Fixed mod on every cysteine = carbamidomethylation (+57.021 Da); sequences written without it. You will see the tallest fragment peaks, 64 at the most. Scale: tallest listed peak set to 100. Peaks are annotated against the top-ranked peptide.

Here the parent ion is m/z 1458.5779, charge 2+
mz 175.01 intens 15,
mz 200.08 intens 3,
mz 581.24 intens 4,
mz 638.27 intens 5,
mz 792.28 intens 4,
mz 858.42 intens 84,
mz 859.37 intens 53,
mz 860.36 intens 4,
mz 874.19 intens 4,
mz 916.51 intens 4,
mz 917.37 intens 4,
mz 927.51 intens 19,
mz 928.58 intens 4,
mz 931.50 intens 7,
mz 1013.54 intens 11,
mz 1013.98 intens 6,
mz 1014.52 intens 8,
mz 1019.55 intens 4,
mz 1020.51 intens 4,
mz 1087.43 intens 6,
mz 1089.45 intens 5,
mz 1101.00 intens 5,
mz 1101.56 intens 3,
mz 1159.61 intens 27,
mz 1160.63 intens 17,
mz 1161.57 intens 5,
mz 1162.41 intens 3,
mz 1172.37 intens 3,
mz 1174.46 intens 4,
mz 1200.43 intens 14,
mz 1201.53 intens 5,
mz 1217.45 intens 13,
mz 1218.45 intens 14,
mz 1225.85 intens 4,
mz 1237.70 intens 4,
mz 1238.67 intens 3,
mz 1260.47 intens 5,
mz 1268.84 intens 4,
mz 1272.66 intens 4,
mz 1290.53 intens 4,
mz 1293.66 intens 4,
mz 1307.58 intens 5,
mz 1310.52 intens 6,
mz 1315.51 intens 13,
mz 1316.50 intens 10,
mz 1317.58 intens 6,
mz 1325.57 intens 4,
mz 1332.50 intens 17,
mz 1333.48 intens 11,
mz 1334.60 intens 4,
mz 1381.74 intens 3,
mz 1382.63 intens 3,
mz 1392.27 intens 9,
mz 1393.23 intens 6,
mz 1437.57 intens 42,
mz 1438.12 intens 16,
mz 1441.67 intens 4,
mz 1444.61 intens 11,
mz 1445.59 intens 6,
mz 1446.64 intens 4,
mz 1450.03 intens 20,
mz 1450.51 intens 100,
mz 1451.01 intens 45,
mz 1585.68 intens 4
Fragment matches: y1 (175.01) | b1 (200.08) | y5 (581.24) | y6 (638.27) | y8 (858.42) | y8 M+1 (859.37) | y10 (1087.43) | b22-H2O 2+ (1159.61) | b12-NH3 (1200.43) | b12-NH3 M+1 (1201.53) | b12 (1217.45) | y12-NH3 (1290.53) | y12 (1307.58) | b13-NH3 (1315.51) | b13-NH3 M+1 (1316.50) | b13 (1332.50) | b13 M+1 (1333.48) | prec-NH3 2+ (1450.51)
Best hit: (+43.01)-RGAYGGGYGGYDDYNGYNDGYGFGSDR 0.30; or other 0.70
Neutral mass: 2915.141 Da

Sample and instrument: The sample material stems from Homo sapiens. Protease used: trypsin. Which instrument and fragmentation? Orbitrap Fusion Lumos and HCD. Fragment masses are of low resolution, good to about 0.5 m/z.